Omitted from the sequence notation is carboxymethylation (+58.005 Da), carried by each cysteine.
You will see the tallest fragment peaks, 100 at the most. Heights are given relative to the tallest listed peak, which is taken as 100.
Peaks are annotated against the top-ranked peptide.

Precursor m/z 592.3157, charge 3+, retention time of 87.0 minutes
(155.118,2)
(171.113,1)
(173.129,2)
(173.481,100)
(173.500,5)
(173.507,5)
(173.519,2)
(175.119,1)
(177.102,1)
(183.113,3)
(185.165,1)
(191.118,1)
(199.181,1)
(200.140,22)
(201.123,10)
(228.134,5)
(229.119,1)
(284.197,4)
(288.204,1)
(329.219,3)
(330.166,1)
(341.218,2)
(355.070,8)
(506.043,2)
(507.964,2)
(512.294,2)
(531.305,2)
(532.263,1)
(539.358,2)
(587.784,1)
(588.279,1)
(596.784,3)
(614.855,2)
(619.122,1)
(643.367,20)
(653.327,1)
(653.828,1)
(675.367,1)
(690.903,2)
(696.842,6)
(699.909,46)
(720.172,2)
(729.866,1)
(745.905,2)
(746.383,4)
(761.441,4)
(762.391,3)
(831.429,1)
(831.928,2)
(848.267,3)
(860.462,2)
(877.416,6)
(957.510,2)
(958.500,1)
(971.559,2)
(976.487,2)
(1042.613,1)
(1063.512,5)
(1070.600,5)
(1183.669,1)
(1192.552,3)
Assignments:
| m/z | ion |
|---|---|
| 171.11 | b2 |
| 175.12 | y1 |
| 284.20 | b3 |
| 288.20 | y2 |
| 512.29 | y4 |
| 532.26 | y9++ |
| 587.78 | y10-H2O++ |
| 596.78 | y10++ |
| 653.33 | y11++ |
| 653.83 | y11++ isotope |
| 696.84 | y12++ |
| 746.38 | y13++ |
| 762.39 | y6 |
| 831.43 | y15++ |
| 831.93 | y15++ isotope |
| 877.42 | y7 |
| 976.49 | y8 |
| 1063.51 | y9 |
| 1192.55 | y10 |
Hits:
- LGLVSLESVDSYSHLR | good, 90%
Chemical formula: C78H127N21O26
Matched intensity: 14%
Backbone bonds with an ion: 13 of 15
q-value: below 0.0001
Neutral mass: 1773.925 Da
Residues the ladder does not order: S11-Y12, S13-H14

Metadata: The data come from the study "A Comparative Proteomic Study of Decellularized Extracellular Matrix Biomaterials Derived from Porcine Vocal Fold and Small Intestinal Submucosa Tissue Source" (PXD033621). Species sampled: Sus scrofa. Sample details: material: vocal fold; treatment: decellularized. Digestion was done with trypsin. Instrument: Orbitrap Fusion.